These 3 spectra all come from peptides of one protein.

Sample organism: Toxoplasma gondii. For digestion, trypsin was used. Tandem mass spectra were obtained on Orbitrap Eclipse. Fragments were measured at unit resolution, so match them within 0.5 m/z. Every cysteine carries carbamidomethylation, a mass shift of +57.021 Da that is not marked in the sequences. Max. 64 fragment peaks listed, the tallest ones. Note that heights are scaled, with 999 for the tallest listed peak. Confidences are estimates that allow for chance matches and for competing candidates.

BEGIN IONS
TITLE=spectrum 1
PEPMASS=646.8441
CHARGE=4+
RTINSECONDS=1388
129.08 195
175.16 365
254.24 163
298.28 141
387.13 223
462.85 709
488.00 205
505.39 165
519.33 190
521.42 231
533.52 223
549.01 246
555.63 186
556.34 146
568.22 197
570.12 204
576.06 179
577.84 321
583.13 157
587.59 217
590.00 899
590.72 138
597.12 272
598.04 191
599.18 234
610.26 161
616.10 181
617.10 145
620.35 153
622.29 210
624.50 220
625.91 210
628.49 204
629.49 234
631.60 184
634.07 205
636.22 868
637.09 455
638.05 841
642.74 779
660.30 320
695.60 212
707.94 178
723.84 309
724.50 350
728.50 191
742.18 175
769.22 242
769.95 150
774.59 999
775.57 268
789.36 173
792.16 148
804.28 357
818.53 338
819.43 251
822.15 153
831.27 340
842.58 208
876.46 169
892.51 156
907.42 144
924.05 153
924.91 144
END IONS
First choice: RRPQTVGEITGAGSAERPVASTTSR
Posterior probability: 99%
Assignments:
175.16 → y1
818.53 → y8
488.00 → y9 2+
631.60 → y12 2+
660.30 → y13 2+
695.60 → y14 2+
723.84 → y15 2+
774.59 → y16 2+
831.27 → y17 2+
462.85 → b8 2+
519.33 → b9 2+
634.07 → b12 2+
590.00 → b17 3+
907.42 → b8-NH3
129.08 → a1
642.74 → p-H2O 4+

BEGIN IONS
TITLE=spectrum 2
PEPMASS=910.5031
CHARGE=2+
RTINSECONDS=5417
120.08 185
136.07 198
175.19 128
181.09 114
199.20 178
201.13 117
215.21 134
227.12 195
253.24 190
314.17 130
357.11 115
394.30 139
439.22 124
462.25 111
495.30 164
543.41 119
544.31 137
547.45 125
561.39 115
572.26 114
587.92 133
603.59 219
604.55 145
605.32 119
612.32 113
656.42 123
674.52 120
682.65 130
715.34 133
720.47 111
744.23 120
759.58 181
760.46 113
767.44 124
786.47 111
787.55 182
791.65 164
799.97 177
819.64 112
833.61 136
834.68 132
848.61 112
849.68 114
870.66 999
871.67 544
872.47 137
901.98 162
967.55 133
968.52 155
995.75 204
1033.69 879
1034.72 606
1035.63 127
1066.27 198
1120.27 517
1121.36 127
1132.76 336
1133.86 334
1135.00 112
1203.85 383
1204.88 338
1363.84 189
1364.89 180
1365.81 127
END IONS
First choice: LLTECAVYPLLTVATR
Posterior probability: 99%
Assignments:
175.19 → y1
547.45 → y5
870.66 → y8
1033.69 → y9
1132.76 → y10
1203.85 → y11
1363.84 → y12
682.65 → y12 2+
227.12 → b2
787.55 → b7
199.20 → a2
759.58 → a7
136.07 → immonium Y
871.67 → y8 isotope
1034.72 → y9 isotope
1204.88 → y11 isotope
1364.89 → y12 isotope

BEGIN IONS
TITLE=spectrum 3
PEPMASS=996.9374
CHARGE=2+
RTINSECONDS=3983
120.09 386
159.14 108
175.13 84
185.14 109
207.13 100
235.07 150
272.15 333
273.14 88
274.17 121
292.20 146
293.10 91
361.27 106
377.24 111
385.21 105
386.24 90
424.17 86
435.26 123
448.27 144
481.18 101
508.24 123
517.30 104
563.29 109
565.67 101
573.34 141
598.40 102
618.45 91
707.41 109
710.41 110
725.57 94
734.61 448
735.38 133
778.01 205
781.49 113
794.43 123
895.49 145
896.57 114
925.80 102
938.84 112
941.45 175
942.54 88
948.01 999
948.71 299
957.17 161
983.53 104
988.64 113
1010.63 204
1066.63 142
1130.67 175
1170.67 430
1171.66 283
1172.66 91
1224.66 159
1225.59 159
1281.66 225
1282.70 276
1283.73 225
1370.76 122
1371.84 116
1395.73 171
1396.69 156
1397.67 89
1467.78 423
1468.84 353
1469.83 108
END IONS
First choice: FSFGSPSICDTSCVATEK
Posterior probability: 99%
Assignments:
377.24 → y3
448.27 → y4
707.41 → y6
794.43 → y7
895.49 → y8
1010.63 → y9
1170.67 → y10
1370.76 → y12
1467.78 → y13
734.61 → y13 2+
778.01 → y14 2+
235.07 → b2
710.41 → b7
983.53 → b9
508.24 → b5-H2O
207.13 → a2
1171.66 → y10 isotope
1371.84 → y12 isotope
1468.84 → y13 isotope

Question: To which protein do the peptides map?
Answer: Transmembrane protein (TGME49_276900, S8EQ15).

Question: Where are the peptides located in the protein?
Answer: LLTECAVYPLLTVATR (329-344), FSFGSPSICDTSCVATEK (655-672), RRPQTVGEITGAGSAERPVASTTSR (699-723).

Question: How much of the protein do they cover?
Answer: 59 of 835 residues; coverage 7%.